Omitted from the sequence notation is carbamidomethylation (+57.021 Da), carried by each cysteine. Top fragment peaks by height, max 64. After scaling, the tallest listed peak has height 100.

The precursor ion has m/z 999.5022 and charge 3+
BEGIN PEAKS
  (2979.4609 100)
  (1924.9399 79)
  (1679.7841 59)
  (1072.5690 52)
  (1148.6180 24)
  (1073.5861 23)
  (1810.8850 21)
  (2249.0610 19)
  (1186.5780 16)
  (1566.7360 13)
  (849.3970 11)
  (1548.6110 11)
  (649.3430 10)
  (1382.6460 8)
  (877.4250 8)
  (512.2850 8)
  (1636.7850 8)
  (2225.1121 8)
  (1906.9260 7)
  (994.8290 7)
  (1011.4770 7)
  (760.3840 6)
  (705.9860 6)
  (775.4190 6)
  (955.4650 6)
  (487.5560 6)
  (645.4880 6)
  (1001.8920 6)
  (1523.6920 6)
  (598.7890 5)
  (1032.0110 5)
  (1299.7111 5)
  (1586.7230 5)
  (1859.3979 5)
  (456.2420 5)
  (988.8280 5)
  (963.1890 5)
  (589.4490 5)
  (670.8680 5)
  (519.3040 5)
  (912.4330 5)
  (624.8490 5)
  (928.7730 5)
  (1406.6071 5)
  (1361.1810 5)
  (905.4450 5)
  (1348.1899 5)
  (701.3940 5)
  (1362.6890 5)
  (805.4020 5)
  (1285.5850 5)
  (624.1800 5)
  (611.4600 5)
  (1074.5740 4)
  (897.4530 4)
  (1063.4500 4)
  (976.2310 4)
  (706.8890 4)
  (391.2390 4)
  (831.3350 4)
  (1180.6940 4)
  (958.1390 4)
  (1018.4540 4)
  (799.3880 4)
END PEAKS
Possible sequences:
1. KIAEGDFSNFGDTTTLLNPEVVEQIMK, 0.90
Modified residues: none
Formula: C132H210N32O45S
Theoretical neutral mass: 2995.4849 Da
Mass error: -0.0 ppm
Intensity explained: 39%
Backbone bonds with an ion: 8 of 26
From protein: Acetate--CoA ligase (SAMN05444388_110127, A0A1M5SU46)
Precursor neutral mass: 2995.485 Da
Stretches of unproven order: K1-T13, E20-E23, I25-K27
Matched peaks: 391.24 y3+, 519.30 y4+, 1072.57 y9+, 1299.71 y11+, 706.89 y12++, 1382.65 b13+, 849.40 b16++, 1810.89 b17+, 1924.94 b18+, 1011.48 b19++, 1566.74 b15-H2O+, 1679.78 b16-H2O+, 1906.93 b18-H2O+
Looks chimeric with: AAVQAAYTTMWNSQIDVPLYIGSEEIK/3 at m/z 1000.16, with 512.29 b6+, 775.42 y7+, 1148.62 y10+, 1523.69 b14+, 1636.79 b15+

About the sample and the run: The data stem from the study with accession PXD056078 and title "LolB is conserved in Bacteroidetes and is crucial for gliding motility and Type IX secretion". The sample was prepared from Flavobacterium johnsoniae. Proteins were cut into peptides with trypsin. The instrument used was timsTOF Pro.